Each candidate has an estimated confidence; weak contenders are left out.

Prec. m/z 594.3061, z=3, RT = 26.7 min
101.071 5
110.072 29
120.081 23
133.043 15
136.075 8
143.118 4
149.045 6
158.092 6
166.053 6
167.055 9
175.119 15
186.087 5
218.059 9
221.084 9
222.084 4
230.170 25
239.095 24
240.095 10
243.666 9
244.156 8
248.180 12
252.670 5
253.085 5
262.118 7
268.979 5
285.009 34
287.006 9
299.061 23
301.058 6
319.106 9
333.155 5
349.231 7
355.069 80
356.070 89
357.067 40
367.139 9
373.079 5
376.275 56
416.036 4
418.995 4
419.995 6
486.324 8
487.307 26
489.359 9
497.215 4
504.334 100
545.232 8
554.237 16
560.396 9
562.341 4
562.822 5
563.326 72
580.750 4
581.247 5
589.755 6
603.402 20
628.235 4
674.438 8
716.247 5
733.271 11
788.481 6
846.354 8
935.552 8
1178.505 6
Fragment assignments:
504.33 → y2
376.28 → y1
110.07 → imm. H
487.31 → y2-NH3
230.17 → cleaved tag
120.08 → imm. F
603.40 → y3
554.24 → b9++
133.04 → a1
733.27 → b6
319.11 → b3
367.14 → b6++
218.06 → b2
136.08 → imm. Y
244.16 → y2-NH3++
674.44 → y4
486.32 → y2-H2O
846.35 → b7
545.23 → b9-H2O++
935.55 → y6
262.12 → FN internal
589.76 → b10++
1178.51 → b10
158.09 → NA-CO internal
788.48 → y5
252.67 → y2++
716.25 → b6-NH3
186.09 → NA internal
101.07 → imm. Q
581.25 → b10-NH3++
333.16 → FNA internal
580.75 → b10-H2O++
497.22 → b8++
ID: C[+57.0215]GTYNHIFNAVQK[+229.1629]
Estimated confidence: 99%
PTMs: carbamidomethylation on C1 and a TMT 6/10/11-plex tag on K13 | Chemical formula: C76[13C]4H122N21[15N]O22S | Precursor neutral mass: 1779.896 Da

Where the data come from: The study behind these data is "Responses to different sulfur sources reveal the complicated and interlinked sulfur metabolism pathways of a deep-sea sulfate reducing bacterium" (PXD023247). The origin of the sample is Oceanidesulfovibrio marinus. Proteins were digested with trypsin. Fragmentation was carried out by HCD, with Q Exactive Plus as the instrument.